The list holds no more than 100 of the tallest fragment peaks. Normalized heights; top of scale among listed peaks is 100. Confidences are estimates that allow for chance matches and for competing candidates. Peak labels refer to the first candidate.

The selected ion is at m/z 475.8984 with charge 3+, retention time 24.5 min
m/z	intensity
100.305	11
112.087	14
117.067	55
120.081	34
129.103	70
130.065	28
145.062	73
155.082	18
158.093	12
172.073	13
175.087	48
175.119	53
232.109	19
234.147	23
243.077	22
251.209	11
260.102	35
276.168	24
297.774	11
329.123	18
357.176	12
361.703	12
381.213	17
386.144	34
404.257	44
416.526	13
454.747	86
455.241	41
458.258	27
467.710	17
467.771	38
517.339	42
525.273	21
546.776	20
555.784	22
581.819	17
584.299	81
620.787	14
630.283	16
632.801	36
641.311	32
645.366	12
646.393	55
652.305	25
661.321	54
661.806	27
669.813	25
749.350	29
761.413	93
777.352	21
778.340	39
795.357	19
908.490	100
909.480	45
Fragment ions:
- y7, 908.49
- y6, 761.41
- y7++, 454.75
- y9++, 584.30
- b2, 145.06
- a2, 117.07
- y5, 646.39
- y11-NH3++, 661.32
- y1, 175.12
- y3, 404.26
- y4, 517.34
- y10-NH3++, 632.80
- int GW(ox), 260.10
- imm. F, 120.08
- y10++, 641.31
- y11++, 669.81
- y2, 276.17
- y8++, 555.78
- y8-H2O++, 546.78
- int GW(ox)-CO, 232.11
- y6++, 381.21
- imm. R-NH3, 112.09
- int GN, 172.07
- y1-NH3, 158.09
First choice: SGNGW(ox)FDELKTR (probable)
Mods: oxidation on W5
Monoisotopic mass: 1424.6684 Da
Explained intensity: 58%
Bonds covered: 11 of 11
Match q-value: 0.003
Order taken from the database: none

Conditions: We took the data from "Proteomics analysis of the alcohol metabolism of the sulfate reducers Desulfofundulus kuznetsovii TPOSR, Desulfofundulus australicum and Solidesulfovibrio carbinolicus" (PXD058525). Label-free proteomics of sulfate-reducing bacteria grown on different alcohols as electron donors, with lactate as a non-alcohol control, to identify the alcohol dehydrogenases and aldehyde oxidoreductases used. Desulfofundulus kuznetsovii TPOSR was grown on methanol, ethanol, propanediols, butanol, pentanol and heptanol, with and without cobalt and vitamin B12. Desulfofundulus australicum and Solidesulfovibrio carbinolicus were grown on methanol, ethanol and lactate, in biological triplicates. Proteolysis was carried out with trypsin. Precursors were fragmented using HCD; instrument: Orbitrap Exploris 480.